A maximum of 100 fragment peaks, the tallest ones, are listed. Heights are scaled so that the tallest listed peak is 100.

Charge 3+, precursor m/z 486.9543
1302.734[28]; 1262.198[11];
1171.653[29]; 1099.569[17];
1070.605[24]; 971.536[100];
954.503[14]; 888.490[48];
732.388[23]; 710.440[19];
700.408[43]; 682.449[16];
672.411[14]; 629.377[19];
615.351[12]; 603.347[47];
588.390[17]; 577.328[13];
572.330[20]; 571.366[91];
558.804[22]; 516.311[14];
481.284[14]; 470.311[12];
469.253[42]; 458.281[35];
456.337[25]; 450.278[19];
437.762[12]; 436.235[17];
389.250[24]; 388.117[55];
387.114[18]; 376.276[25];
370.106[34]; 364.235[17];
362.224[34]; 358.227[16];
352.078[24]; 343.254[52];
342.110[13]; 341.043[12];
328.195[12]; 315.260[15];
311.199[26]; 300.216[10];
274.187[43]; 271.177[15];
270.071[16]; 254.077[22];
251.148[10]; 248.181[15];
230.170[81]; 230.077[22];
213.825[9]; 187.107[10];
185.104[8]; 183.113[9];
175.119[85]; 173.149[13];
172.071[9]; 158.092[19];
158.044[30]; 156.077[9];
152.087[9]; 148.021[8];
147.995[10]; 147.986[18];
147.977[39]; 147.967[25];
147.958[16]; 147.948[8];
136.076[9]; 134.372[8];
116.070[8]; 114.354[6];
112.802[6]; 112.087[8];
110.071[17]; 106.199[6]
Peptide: [+229.1629]-LLDREDVTLR
Confidence: very high, 99%
PTMs: a TMT 6/10/11-plex tag on the N-terminus
Calculated monoisotopic mass: 1457.8405 Da
Share of listed intensity explained: 45%
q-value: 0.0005
Stretches of unproven order: none
Assignments:
112.087 imm(R-17)
158.092 y1-17
175.119 y1
230.170 intact tag
271.177 y2-17
315.260 a1
343.254 b1
364.235 b4^2
389.250 y3
436.235 y7-17^2
456.337 b2
470.311 y4-18
558.804 y9^2
571.366 b3
577.328 b8-18^2
603.347 y5
710.440 b4-17
732.388 y6
888.490 y7
954.503 b6-17
971.536 b6
1070.605 b7
1099.569 y9-17
1171.653 b8

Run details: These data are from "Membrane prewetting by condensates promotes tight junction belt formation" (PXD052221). Organism: Canis lupus familiaris. The sample: strain: MDCK-II. The protein sample was treated with trypsin for digestion. These spectra were measured on Orbitrap Fusion Lumos.